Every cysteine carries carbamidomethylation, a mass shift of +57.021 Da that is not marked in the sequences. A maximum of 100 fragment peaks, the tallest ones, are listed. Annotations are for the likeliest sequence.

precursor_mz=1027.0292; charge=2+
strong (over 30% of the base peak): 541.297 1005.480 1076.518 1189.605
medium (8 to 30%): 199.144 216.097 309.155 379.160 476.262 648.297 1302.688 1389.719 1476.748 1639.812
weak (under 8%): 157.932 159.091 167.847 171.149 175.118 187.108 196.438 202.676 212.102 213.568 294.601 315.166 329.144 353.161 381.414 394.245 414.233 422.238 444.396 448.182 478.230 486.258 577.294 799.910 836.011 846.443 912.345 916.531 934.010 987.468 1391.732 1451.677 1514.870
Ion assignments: 175.118 y1, 476.262 y4, 1005.480 y9, 1076.518 y10, 1189.605 y11, 1302.688 y12, 1389.719 y13, 1476.748 y14, 1639.812 y15, 199.144 b2, 414.233 b4, 577.294 b5, 987.468 y9-H2O, 171.149 a2, 187.108 internal VS, 216.097 internal SQ, 315.166 internal VSQ, 379.160 internal SQY, 478.230 internal VSQY
Candidate: VVSQYSSLLAPMSVDAVMR
Confidence: very strong
PTMs: none
Formula: C89H149N23O28S2
Calculated monoisotopic mass: 2052.0384 Da
Intensity explained: 65%
Bond coverage: 10 of 18
Protein: T-complex protein 1 subunit delta (CCT4, A0A671TEU4)
Species: Sparus aurata
Observed mass: 2052.044 Da

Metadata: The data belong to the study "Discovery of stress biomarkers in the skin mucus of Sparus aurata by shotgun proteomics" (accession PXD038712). The sample derives from Sparus aurata. Sample conditions: material: skin mucus; treatment: hypoxia. Cleaved with trypsin. The instrument used was Q Exactive.